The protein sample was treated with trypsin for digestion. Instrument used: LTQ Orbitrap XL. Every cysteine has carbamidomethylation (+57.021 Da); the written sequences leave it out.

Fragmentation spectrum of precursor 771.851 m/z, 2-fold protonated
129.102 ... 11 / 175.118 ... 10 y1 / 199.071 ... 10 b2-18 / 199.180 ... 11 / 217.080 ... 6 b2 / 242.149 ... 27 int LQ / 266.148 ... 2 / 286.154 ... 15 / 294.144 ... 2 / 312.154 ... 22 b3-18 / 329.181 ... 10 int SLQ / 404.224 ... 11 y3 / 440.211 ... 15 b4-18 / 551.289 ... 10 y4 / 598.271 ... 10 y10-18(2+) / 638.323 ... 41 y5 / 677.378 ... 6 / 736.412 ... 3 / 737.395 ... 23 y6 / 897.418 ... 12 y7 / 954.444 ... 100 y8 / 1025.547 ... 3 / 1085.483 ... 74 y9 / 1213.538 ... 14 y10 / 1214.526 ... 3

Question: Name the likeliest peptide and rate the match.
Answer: ESLQMGCVSFTQR
Posterior probability: 90%
Other contenders: n/a

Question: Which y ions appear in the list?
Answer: y1, y3, y4, y5, y6, y7, y8, y9 and y10.

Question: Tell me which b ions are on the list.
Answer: b2.

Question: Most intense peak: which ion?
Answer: m/z 954.444 is labelled y8, which refers to the last 8 residues (GCVSFTQR), charge 1+.